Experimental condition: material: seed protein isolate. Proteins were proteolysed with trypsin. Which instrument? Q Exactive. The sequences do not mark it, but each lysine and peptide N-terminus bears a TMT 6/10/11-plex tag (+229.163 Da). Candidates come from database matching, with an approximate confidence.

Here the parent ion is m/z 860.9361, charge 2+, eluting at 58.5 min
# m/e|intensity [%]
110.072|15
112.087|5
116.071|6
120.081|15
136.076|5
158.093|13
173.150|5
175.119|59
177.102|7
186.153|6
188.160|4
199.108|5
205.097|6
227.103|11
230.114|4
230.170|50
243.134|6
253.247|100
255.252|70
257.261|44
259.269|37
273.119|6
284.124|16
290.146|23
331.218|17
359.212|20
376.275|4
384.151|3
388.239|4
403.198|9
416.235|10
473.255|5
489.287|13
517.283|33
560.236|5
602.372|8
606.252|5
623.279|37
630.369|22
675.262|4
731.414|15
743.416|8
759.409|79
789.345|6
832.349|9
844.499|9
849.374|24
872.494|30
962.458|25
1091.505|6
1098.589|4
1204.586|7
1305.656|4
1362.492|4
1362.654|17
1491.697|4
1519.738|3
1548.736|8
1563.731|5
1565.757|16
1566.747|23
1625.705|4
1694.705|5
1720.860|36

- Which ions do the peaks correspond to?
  {"b5": 759.409, "y1": 175.119, "intact tag": 230.170, "y5": 623.279, "parent": 1720.860, "b3": 517.283, "b6": 872.494, "y8": 962.458, "y7": 849.374, "y2": 290.146, "b4": 630.369, "b1": 359.212, "y12": 1362.654, "a1": 331.218, "int PEG": 284.124, "a5": 731.414, "immonium F": 120.081, "a3": 489.287, "y1-NH3": 158.093, "int PE": 227.103, "b2": 416.235, "y7-NH3": 832.349, "a6": 844.499, "a4": 602.372, "int GF-CO": 177.102, "y10": 1204.586, "y9": 1091.505, "int LE": 243.134, "y2-NH3": 273.119, "int GF": 205.097, "int PEGFE": 560.236, "immonium R-NH3": 112.087, "y5-NH3": 606.252, "int PE-CO": 199.108, "a2": 388.239, "b8": 1098.589, "int PEGFED": 675.262}

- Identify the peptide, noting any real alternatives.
  EGTLELPEGFEDR - 0.99